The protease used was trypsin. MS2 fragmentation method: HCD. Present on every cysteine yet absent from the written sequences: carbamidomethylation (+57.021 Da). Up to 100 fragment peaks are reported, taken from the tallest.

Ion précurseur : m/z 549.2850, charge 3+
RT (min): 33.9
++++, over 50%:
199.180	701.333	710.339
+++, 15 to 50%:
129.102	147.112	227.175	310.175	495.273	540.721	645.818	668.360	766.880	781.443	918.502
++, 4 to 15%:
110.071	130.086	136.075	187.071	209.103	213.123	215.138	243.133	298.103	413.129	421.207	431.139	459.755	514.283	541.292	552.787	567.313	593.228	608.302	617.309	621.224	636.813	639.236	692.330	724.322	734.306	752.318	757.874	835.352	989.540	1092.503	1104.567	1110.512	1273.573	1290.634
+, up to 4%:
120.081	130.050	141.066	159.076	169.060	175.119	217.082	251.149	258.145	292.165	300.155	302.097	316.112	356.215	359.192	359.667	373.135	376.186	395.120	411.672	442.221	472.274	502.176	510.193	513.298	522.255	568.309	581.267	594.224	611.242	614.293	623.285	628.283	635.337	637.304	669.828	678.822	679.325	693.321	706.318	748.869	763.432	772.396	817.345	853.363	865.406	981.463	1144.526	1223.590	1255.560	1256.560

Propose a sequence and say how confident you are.
1. LLEGEDAHLTQ(+0.98)YKK: 0.90
2. LLEGEDAHLTQ(+0.98)KYK: 0.05

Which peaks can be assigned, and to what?
110.071: H immonium, 129.102: y1-H2O, 130.086: y1-NH3, 136.075: Y immonium, 147.112: y1, 159.076: int(EG-CO), 169.060: int(EG-H2O), 187.071: int(EG), 199.180: a2, 209.103: int(AH), 215.138: int(LT), 227.175: b2, 243.133: int(LE), 251.149: int(HL), 292.165: int(YK), 298.103: int(EGE-H2O), 300.155: int(LEG), 302.097: int(GED), 316.112: int(EGE), 356.215: b3, 373.135: int(GEDA), 421.207: int(Q(+0.98)YK), 431.139: int(EGED), 459.755: y7²⁺, 495.273: y8²⁺, 522.255: int(TQ(+0.98)YK), 552.787: y9²⁺, 567.313: y4, 608.302: y10-H2O²⁺, 617.309: y10²⁺, 636.813: y11-H2O²⁺, 637.304: y11-NH3²⁺, 645.818: y11²⁺, 668.360: y5, 701.333: y12-H2O²⁺, 710.339: y12²⁺, 757.874: y13-H2O²⁺, 763.432: y6-H2O, 766.880: y13²⁺, 781.443: y6, 865.406: b8, 918.502: y7, 989.540: y8, 1104.567: y9, 1290.634: y11

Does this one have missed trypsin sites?
Total missed: 1 (after K13).

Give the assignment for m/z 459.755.
m/z 459.755 is labelled y7²⁺, which refers to the last 7 residues (HLTQYKK), charge 2+.

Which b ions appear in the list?
b2, b3 and b8.